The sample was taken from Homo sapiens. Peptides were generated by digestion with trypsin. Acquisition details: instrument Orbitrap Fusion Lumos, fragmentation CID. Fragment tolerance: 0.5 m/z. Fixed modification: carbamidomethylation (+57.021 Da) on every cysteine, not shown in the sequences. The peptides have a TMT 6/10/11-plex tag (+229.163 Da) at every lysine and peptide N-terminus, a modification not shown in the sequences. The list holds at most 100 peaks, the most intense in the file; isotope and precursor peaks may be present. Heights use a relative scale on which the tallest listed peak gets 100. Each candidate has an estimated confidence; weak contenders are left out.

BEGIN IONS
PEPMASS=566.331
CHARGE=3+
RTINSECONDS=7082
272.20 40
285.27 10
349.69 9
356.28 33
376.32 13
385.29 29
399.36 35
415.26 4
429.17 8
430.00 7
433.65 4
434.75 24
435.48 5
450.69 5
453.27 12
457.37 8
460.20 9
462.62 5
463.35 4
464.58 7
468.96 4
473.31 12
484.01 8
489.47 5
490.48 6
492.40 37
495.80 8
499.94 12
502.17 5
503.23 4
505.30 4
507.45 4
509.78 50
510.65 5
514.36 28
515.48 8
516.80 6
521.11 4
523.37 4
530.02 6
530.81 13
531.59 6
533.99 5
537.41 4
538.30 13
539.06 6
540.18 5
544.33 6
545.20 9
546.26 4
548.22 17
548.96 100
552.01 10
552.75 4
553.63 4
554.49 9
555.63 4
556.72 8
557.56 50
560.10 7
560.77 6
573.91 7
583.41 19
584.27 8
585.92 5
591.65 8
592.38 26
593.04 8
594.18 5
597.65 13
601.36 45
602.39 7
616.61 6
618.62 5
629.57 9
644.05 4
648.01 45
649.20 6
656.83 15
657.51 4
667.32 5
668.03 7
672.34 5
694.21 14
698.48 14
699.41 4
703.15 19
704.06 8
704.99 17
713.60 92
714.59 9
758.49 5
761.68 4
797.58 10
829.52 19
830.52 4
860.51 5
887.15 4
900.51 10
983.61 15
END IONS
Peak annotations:
272.20  y2
385.29  y3
399.36  b5++
415.26  y7++
434.75  b6++
457.37  b2
492.40  b7++
514.36  y4
515.48  y4 M+1
548.96  b8++
583.41  b9-H2O++ or y5-H2O
592.38  b9++
601.36  y5
602.39  y5 M+1
648.01  b10-H2O++
656.83  b10++
698.48  b4
699.41  b4 M+1
713.60  b11++
797.58  b5
829.52  y7
830.52  y7 M+1
900.51  y8
983.61  b7
Call: VQIQVADLSEIPR 99%
Formula: C72[13C]4H130N19[15N]O23 | Taxon: Homo sapiens